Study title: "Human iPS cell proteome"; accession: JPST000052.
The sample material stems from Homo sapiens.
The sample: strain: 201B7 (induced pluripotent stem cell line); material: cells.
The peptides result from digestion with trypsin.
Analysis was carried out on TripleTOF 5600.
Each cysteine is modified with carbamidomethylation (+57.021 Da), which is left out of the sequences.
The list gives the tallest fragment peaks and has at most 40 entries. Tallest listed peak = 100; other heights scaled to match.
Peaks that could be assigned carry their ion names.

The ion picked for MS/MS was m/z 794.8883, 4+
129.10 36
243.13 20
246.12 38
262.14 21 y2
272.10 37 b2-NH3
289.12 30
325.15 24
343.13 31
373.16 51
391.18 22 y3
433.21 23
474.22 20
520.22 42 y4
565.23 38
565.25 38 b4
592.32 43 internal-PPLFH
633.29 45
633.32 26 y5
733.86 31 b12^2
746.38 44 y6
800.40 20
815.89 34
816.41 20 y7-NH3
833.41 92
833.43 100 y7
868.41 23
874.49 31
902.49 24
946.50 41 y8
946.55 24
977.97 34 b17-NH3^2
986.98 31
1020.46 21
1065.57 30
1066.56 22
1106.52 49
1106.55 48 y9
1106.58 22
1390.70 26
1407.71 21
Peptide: CKFEPPLFHPNVYPSGTVCLSILEEDK
P(correct): 90%
Precursor mass error: -3.7 ppm; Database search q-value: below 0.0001; Protein's organism: Homo sapiens; Neutral mass: 3175.524 Da; Order taken from the database: C1-E4, P5-V12, Y13-V18, D26-K27